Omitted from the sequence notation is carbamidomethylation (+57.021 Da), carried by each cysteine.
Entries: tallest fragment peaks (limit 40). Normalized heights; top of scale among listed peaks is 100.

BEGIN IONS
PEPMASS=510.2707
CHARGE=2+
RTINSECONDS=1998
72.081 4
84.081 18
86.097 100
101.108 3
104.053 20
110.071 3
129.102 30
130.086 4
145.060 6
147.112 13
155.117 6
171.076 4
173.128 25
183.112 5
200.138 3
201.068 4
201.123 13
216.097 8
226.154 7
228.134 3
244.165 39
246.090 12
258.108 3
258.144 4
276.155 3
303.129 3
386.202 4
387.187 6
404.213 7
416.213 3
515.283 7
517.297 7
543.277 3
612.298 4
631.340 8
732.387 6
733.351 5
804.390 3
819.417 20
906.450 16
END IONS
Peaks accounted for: y1 +K (147.112), y2 +E (276.155), y3 +Q (404.213), y4 +L (517.297), y5 +N (631.340), y6 +T (732.387), y7 +S (819.417), y8 +S (906.450), b2 +LS (201.123), y1-H2O (129.102), y1-NH3 (130.086), y2-H2O (258.144), y3-H2O (386.202), y3-NH3 (387.187), b2-H2O (183.112), a2 (173.128), NL-CO internal (200.138), TN internal (216.097), NL internal (228.134), QE internal (258.108), STN internal (303.129), STNL internal (416.213), imm(K-NH3) (84.081), imm(L/I) (86.097), imm(K) (101.108)
Plausible peptides:
  LSSTNLQEK: 99%
Modified residues: none; Chemical formula: C42H74N12O17; Error: -2.6 ppm; Share of listed intensity explained: 72%; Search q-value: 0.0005; Protein match: Nucleolar complex protein 2 homolog (Noc2l, Q9WV70); Protein positions: 509-517; Protein's organism: Mus musculus; Residues whose order the peaks leave open: none

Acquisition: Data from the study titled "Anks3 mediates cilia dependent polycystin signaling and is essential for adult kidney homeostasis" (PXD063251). Origin (species): Mus musculus. Conditions of this sample: strain: Pkd1 flox/flox; Pax8rtTA; TetOCre; material: primary kidney cell culture; extract: anti-Anks3 immunoprecipitate, 75 kDa gel band. The peptides come from proteins digested with trypsin. Spectra from Q Exactive Plus.